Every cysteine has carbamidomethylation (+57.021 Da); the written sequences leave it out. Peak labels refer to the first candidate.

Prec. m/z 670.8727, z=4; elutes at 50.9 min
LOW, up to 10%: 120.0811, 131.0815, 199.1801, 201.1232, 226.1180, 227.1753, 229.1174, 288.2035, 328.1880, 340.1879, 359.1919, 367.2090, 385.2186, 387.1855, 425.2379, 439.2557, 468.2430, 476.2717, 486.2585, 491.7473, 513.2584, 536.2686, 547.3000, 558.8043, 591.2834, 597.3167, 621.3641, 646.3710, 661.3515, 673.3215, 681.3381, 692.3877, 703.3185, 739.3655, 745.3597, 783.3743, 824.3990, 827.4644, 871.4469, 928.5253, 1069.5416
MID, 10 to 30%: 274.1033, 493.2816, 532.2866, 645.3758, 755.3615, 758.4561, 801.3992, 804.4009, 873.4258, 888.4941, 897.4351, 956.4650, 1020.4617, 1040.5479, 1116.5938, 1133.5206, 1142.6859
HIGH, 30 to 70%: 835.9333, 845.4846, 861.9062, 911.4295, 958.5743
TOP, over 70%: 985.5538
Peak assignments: 120.0811 [immonium F], 131.0815 [a2], 274.1033 [b3], 328.1880 [int. DLV], 359.1919 [a4], 367.2090 [y3-H2O], 385.2186 [y3], 387.1855 [b4], 468.2430 [b5-H2O], 486.2585 [b5], 532.2866 [y4], 597.3167 [b12-NH3++], 645.3758 [y5], 661.3515 [b13-H2O++], 758.4561 [y6], 827.4644 [y7-H2O], 845.4846 [y7], 871.4469 [b9], 958.5743 [y8], 1142.6859 [y10]
Peptide: SADLVVQGTKPNEQAALLSILFHTK
Est. probability: 90%
Modified residues: none
Molecular formula: C120H198N32O37
Share of listed intensity explained: 29%
Bond coverage: 11 of 24
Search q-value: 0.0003
Protein match: Uncharacterized protein (PPAR00522_LOCUS2278, A0A7S0UR26)
Measured neutral mass: 2679.462 Da
Order not fixed by the main ion series: S1-D3, V6-T9, K10-A15, A16-L17, H23-K25

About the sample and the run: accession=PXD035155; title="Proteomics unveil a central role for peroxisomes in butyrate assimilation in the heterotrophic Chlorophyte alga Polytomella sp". Source organism: Polytomella sp. SAG 198.80. Experimental condition: strain: SAG 198.80; material: cells; medium: HBP medium with butyrate (1 gC/L); time: exponential growth phase. The proteins underwent trypsin digestion. The data come from Q Exactive HF.